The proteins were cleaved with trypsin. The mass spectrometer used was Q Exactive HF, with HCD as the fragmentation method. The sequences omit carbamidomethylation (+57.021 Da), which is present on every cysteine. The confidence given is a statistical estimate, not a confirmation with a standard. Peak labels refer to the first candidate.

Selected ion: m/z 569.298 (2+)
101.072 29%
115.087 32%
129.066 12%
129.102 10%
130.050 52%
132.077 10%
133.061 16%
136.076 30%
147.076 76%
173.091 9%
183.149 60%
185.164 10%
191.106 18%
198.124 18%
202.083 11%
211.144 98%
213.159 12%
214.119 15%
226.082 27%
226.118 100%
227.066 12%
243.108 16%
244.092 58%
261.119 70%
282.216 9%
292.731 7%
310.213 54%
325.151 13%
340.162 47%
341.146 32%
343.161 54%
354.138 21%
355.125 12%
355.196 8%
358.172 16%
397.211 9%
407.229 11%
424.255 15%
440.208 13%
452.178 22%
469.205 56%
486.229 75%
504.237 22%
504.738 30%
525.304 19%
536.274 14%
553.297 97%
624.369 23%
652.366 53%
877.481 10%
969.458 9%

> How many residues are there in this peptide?
Peptide length = 10 residues.

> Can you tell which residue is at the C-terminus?
Glutamine (Q)

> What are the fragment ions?
immonium Q 101.072 | y1-H2O+ 129.066 | y1-NH3+ 130.050 | y1+ 147.076 | a2+ 183.149 | int. LV-CO 185.164 | int. PQ-CO 198.124 | b2+ 211.144 | int. LV 213.159 | int. VN 214.119 | int. PQ 226.118 | y2-H2O+ 243.108 | y2-NH3+ 244.092 | y2+ 261.119 | a3+ 282.216 | b3+ 310.213 | int. VNE-H2O 325.151 | int. PQN 340.162 | int. VNE 343.161 | b4-NH3+ 407.229 | b4+ 424.255 | y4-NH3+ 469.205 | y4+ 486.229 | a5+ 525.304 | b5-NH3+ 536.274 | b5+ 553.297 | a6+ 624.369 | b6+ 652.366 | b8+ 877.481

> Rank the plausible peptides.
* PLVNEVPQNQ [99%]